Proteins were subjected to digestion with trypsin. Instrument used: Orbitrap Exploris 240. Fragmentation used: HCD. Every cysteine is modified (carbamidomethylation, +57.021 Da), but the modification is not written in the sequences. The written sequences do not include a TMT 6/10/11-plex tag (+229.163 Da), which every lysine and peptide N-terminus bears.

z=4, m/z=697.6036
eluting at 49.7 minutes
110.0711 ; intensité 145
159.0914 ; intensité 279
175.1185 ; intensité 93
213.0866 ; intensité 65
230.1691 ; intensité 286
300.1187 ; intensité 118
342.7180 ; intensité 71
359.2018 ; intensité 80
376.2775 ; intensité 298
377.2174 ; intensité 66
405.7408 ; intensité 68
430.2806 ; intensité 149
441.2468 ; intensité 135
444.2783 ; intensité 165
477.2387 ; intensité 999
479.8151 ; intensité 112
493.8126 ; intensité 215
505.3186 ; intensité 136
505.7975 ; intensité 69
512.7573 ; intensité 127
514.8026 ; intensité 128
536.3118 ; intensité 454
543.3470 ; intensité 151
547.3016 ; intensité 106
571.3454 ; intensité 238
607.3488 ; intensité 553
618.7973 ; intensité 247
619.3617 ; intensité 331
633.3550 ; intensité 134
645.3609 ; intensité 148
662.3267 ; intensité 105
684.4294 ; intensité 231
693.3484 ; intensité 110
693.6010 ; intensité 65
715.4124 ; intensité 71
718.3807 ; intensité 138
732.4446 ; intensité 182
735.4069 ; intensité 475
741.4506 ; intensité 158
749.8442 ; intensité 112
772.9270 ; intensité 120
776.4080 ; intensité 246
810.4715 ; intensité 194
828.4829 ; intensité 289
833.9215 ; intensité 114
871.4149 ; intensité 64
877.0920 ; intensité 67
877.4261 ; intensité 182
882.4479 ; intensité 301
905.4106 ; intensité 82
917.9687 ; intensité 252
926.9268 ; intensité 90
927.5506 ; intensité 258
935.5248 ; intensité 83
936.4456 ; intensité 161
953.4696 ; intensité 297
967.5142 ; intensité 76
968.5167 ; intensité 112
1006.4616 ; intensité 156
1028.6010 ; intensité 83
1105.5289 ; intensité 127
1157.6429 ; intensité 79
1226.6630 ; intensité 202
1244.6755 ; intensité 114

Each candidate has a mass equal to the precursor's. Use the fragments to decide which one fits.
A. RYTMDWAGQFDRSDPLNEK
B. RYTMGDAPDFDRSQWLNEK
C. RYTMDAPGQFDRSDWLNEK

B - RYTMGDAPDFDRSQWLNEK.

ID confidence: confident, 99%
Fragment ions: 159.0914 imm. W; 213.0866 int PD; 230.1691 tag ion; 376.2775 y1; 477.2387 b6^2; 505.3186 y2; 512.7573 b7^2; 618.7973 b9^2; 619.3617 y3; 633.3550 b3-NH3; 645.3609 y8^2; 693.3484 precursor-NH3^4; 693.6010 precursor-NH3^4 M+1; 715.4124 y4-NH3; 732.4446 y4; 749.8442 b11^2; 776.4080 y10^2; 833.9215 y11^2; 871.4149 b13^2; 882.4479 y12^2; 917.9687 y13^2; 926.9268 b14-NH3^2; 936.4456 b6-NH3; 953.4696 b6